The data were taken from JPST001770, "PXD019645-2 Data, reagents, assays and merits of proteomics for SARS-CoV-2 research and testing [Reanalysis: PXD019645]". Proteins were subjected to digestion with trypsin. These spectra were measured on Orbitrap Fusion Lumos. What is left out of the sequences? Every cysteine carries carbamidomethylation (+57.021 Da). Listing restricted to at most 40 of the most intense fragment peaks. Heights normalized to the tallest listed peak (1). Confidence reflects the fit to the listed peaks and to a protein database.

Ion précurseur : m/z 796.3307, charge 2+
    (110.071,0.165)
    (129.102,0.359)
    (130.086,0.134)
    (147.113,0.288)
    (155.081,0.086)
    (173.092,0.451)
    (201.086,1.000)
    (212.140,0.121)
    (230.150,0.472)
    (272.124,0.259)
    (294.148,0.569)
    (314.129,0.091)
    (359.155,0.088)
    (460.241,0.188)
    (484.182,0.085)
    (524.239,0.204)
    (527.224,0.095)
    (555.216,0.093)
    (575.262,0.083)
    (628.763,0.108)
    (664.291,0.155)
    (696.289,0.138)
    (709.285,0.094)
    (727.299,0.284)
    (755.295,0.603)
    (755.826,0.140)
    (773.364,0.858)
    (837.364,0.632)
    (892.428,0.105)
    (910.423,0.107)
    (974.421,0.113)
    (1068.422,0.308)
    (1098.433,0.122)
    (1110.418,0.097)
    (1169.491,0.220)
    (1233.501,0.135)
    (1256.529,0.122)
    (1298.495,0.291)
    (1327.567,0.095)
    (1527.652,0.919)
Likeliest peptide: AEASSGDHPTDTEM(+15.99)K (99%)
Chemical formula: C62H98N18O29S | Calculated monoisotopic mass: 1590.6468 Da | Mass error: +0.0 ppm | Matched intensity: 75% | Bond coverage: 8 of 14 | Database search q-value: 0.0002 | Order not fixed by the main ion series: A1-E2, S5-D7, P9-D11, T12-E13
Annotated peaks:
| m/z | ion |
|---|---|
| 201.086 | b2 |
| 773.364 | y7-CH4SO |
| 837.364 | y7 |
| 755.295 | b8 |
| 294.148 | y2 |
| 230.150 | y2-CH4SO |
| 173.092 | a2 |
| 129.102 | y1-H2O |
| 1068.422 | b11 |
| 147.113 | y1 |
| 727.299 | a8 |
| 272.124 | b3 |
| 524.239 | y4 |
| 460.241 | y4-CH4SO |
| 110.071 | immonium H |
| 664.291 | y13-CH4SO++ |
| 696.289 | y13++ |
| 1233.501 | y11 |
| 130.086 | y1-NH3 |
| 1256.529 | y12-CH4SO |
| 974.421 | y8 |
| 910.423 | y8-CH4SO |
| 1327.567 | y13-CH4SO |
| 359.155 | b4 |
| 575.262 | y5-CH4SO |